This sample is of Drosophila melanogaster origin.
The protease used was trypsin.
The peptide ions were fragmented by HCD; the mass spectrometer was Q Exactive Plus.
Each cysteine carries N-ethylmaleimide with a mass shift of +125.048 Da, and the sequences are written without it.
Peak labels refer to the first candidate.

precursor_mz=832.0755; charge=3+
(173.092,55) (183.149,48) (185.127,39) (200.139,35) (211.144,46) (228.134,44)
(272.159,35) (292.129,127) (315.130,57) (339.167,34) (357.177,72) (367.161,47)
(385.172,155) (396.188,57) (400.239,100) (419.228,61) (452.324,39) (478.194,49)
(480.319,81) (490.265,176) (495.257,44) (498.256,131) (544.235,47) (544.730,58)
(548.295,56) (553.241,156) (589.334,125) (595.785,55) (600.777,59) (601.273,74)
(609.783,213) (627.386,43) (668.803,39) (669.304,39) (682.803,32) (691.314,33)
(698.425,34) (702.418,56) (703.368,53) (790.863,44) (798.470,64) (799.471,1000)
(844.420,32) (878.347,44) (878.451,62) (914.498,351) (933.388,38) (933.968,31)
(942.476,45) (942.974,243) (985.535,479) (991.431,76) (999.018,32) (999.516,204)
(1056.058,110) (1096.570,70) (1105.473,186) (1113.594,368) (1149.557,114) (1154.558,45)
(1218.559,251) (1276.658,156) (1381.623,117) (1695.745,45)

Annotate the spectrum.
185.127	y1 +R(+10.01)
272.159	y2 +S
419.228	y3 +F
490.265	y4 +A
589.334	y5 +V
702.418	y6 +L
799.471	y7 +P
400.239	y7²⁺
914.498	y8 +D
985.535	y9 +A
1113.594	y10 +Q
1276.658	y11 +Y
173.092	b2 +TA
878.347	b8
991.431	b9 +L
1105.473	b10 +N
553.241	b10²⁺
1218.559	b11 +L
609.783	b11²⁺
1381.623	b12 +Y
691.314	b12²⁺
790.863	b14²⁺ +QA
1695.745	b15 +D
1096.570	y10-NH3
548.295	y10-H2O²⁺
544.235	b10-H2O²⁺
544.730	b10-NH3²⁺
1154.558	b11-CH4SO
600.777	b11-H2O²⁺
601.273	b11-NH3²⁺
682.803	b12-NH3²⁺
183.149	int(PL-CO)
200.139	int(NL-CO)
211.144	int(PL)
228.134	int(NL)
292.129	int(YQ)
315.130	int(QAD)
478.194	int(YQAD)

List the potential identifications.
TASYM(+15.99)HGNLNLYQADPLVAFSR(+10.01) (98%)